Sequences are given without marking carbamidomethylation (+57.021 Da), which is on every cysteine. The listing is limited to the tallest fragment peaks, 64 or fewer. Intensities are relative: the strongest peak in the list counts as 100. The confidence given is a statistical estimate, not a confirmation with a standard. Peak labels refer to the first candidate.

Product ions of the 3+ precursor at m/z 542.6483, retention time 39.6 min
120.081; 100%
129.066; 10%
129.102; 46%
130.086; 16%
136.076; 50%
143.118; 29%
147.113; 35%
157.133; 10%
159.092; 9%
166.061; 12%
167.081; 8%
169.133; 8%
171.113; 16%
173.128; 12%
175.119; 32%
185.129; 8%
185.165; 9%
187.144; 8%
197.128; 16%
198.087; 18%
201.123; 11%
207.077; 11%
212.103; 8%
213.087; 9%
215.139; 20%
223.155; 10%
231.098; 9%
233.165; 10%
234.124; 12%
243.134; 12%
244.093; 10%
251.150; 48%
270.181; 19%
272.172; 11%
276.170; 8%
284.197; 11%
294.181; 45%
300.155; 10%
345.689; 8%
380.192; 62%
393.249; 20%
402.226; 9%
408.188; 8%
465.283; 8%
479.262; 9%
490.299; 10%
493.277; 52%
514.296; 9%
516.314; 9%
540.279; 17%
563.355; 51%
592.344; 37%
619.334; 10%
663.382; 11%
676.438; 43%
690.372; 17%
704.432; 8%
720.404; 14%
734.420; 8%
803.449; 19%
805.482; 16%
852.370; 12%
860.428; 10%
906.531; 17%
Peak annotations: 147.113: y1, 294.181: y2, 393.249: y3, 197.128: y3²⁺, 563.355: y5, 676.438: y6, 805.482: y7, 906.531: y8, 251.150: b2, 380.192: b3, 493.277: b4, 592.344: b5, 720.404: b6, 129.102: y1-H2O, 130.086: y1-NH3, 276.170: y2-H2O, 402.226: b7-H2O²⁺, 223.155: a2, 465.283: a4, 143.118: internal IG-CO, 171.113: internal IG, 213.087: internal TE-H2O, 215.139: internal EI-CO, 231.098: internal TE, 243.134: internal EI, 270.181: internal GLV, 284.197: internal IGL, 300.155: internal EIG, 479.262: internal HEIV, 120.081: immonium F
Match: LHEIVQTEIGLVFK (confident, 99%)
Modifications: none
Chemical formula: C76H124N18O21
Monoisotopic mass: 1624.9188 Da
Cleavages seen: 11 of 13
Source protein: Galactose-1-phosphate uridylyltransferase (galT, C7GE28)
Organism: Roseburia intestinalis
Observed mass: 1624.923 Da
Order not fixed by the main ion series: L1-H2, G10-L11

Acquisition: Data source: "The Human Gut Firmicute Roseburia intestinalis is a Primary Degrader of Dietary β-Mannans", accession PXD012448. The sample is from Roseburia intestinalis L1-82. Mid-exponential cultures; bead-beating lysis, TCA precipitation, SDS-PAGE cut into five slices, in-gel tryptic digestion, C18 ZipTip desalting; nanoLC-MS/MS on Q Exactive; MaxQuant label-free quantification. Sample details: strain: L1-82; genome: PRJNA30005; medium: YCFA with 0.5% glucose; time: mid-exponential phase. Proteolytic enzyme: trypsin. Measured on Q Exactive (HCD).